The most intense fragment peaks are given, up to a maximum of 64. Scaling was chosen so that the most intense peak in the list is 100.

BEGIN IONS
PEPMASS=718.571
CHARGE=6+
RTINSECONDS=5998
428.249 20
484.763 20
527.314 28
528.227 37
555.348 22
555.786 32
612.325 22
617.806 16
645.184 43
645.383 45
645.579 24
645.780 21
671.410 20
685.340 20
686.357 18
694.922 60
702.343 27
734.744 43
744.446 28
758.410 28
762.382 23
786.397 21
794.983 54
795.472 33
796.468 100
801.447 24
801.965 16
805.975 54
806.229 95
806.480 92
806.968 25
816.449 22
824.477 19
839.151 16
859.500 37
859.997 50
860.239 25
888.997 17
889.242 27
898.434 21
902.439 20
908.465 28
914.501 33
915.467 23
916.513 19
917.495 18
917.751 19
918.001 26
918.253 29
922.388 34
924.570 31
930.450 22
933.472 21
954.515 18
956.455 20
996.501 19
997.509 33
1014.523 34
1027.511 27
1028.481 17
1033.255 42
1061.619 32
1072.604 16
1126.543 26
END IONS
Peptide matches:
1) QMEVKEGLVPVSEDPVAIKIAELLETVTLIHKPVSLQPR	about even
Precursor neutral mass: 4305.382 Da
Fragment assignments:
796.468	y7+
694.922	y12++
794.983	y14++
859.997	y15++ 13C
859.500	y15++
528.227	int PVSED
1014.523	b9+
997.509	b9-NH3+
1061.619	y9+
924.570	y8+
744.446	y13++
762.382	b14-H2O++
915.467	b8+
898.434	b8-NH3+
428.249	int KEGL
996.501	b9-H2O+

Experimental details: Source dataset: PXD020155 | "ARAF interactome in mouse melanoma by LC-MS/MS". Source species: Mus musculus. The sample: strain: NRAS-mutated mouse melanoma cells; material: cultured melanoma cells; medium: HAM F-12 with 10% fetal bovine serum; extract: anti-ARAF immunoprecipitation, on-bead tryptic digest. Digestion was done with trypsin. For these measurements the instrument was Q Exactive HF-X and fragmentation was done by HCD.